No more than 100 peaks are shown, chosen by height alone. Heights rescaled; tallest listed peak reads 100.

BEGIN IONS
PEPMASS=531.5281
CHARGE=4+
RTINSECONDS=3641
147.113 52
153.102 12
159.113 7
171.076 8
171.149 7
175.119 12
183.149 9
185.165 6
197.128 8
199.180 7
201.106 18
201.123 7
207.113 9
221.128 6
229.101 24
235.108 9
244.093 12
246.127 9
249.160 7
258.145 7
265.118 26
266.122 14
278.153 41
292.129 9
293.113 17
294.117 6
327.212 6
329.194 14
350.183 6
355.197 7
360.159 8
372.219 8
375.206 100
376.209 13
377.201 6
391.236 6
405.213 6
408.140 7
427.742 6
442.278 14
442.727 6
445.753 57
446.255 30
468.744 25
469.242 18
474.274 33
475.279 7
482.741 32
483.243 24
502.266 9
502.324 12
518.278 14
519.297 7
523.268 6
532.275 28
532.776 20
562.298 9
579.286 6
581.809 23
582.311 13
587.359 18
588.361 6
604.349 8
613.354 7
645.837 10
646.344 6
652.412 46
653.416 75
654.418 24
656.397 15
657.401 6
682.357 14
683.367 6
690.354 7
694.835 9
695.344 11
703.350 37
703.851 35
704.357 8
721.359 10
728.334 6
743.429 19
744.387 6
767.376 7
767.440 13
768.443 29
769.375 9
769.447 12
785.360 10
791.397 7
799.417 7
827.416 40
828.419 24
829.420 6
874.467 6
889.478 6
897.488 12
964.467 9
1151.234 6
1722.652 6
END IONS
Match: RLYEQHHVVQDMLVPMK (almost certain)
Molecular formula: C94H151N27O25S2
Calculated monoisotopic mass: 2122.0816 Da
Precursor mass error: +0.8 ppm
Explained intensity: 38%
Backbone bonds with an ion: 12 of 16
Source protein: Delta(24)-sterol reductase (dhcr24, A0A8C4E4I6)
Residues whose order the peaks leave open: R1-E4
Annotation: 147.113 is y1, 278.153 is y2, 375.206 is y3, 474.274 is y4, 587.359 is y5, 562.298 is b4, 690.354 is b5, 827.416 is b6, 964.467 is b7, 482.741 is b7^2, 581.809 is b9^2, 645.837 is b10^2, 703.350 is b11^2, 523.268 is b8-18^2, 694.835 is b11-17^2, 799.417 is a6, 360.159 is DML internal, 376.209 is y3 isotope, 475.279 is y4 isotope, 483.243 is b7^2 isotope, 582.311 is b9^2 isotope, 588.361 is y5 isotope, 646.344 is b10^2 isotope, 703.851 is b11^2 isotope, 704.357 is b11^2 2nd isotope, 828.419 is b6 isotope, 829.420 is b6 2nd isotope

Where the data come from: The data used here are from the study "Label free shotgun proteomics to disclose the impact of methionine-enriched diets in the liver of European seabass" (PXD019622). This one is from Dicentrarchus labrax. European seabass juveniles were fed plant-based diets with four dietary methionine levels (0.77%, 1%, 1.36% and 1.66% w/w; 1% is the reference diet) for 85 days in triplicate tanks. Liver proteomes of three fish per tank (nine per diet) were compared by label-free shotgun proteomics to assess the hepatic response to methionine supplementation. Proteins were subjected to digestion with trypsin. Which instrument? Q Exactive.